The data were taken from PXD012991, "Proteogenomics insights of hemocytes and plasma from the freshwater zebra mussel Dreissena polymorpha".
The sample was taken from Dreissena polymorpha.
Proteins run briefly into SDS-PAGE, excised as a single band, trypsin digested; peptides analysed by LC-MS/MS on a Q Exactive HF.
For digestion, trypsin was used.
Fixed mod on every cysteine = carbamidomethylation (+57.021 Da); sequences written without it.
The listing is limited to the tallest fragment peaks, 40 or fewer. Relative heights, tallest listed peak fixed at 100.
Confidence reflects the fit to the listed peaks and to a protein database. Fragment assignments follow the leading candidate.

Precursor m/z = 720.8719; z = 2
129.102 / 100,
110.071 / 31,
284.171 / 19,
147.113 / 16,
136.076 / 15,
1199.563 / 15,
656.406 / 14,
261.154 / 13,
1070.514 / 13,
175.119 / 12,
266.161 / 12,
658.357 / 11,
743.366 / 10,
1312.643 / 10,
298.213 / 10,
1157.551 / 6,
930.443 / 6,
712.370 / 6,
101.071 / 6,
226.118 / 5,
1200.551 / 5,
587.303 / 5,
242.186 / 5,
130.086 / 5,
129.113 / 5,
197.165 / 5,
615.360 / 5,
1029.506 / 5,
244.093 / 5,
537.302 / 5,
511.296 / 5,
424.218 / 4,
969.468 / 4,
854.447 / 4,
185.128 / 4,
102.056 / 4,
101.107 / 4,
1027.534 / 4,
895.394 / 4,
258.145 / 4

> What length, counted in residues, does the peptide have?
12 amino acid residues.

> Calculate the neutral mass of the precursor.
1439.729 Da = 2 × (m/z − 1.00728).

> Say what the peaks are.
147.113 y1 +K; 284.171 y2 +H; 511.296 y4 +VQ; 854.447 y7 +LDD; 969.468 y8 +D; 1070.514 y9 +T; 1199.563 y10 +E; 1312.643 y11 +L; 242.186 b2 +KL; 587.303 b5 +ETD; 930.443 b8 +LDD; 1029.506 b9 +V; 1157.551 b10 +Q; 129.102 y1-H2O; 130.086 y1-NH3; 266.161 y2-H2O; 101.107 a1; 712.370 prec-NH3++; 101.071 imm Q; 102.056 imm E; 110.071 imm H

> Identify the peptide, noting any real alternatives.
KLETDLDDVQHK [almost certain, 99%]

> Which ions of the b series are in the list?
b2, b5, b8, b9 and b10.

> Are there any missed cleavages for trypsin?
Missed cleavage count: 1; located after K1.

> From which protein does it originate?
SLIT-ROBO Rho GTPase activating protein (DPMN_005057, A0A9D4MSH6), residues 493 to 504.